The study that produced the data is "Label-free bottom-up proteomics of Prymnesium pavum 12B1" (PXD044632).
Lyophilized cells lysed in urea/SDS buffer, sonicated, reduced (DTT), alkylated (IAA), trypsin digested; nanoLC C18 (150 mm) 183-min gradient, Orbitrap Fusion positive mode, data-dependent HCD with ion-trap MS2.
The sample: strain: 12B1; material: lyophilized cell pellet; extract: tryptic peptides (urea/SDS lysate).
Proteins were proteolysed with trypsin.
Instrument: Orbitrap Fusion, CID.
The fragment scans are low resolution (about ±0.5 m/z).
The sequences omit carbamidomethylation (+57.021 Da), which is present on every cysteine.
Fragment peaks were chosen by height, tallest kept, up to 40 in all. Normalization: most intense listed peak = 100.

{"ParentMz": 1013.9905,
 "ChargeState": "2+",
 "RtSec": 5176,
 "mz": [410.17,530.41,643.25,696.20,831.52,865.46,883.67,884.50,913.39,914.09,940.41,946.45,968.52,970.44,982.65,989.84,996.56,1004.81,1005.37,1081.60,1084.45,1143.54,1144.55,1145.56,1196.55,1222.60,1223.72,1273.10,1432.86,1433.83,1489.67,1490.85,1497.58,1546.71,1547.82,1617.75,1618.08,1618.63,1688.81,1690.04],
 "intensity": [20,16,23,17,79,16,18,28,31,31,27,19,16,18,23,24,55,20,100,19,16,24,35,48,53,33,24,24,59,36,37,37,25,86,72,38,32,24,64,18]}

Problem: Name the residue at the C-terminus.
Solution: R (arginine).

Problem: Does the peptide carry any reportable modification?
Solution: None to report.

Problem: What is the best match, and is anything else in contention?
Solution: SNHAAGGPLYLDGEDLELR
Chance of being right: 0.99

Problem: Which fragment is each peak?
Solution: 1005.37 prec-H2O++; 1546.71 y14; 831.52 y7; 1547.82 y14 isotope; 1688.81 y16; 1432.86 y12; 1196.55 b12; 1617.75 y15; 1490.85 y13 isotope; 1489.67 y13; 1433.83 y12 isotope; 1222.60 y10; 913.39 y17++; 940.41 a10; 1497.58 b15; 1223.72 y10 isotope; 410.17 b4; 946.45 y8; 1081.60 b11; 970.44 y18++; 968.52 b10; 530.41 y4 or y9++

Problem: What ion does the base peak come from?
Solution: Identity of m/z 1005.37: prec-H2O++ - the whole peptide after loss of water.

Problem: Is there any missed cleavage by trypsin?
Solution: No, none.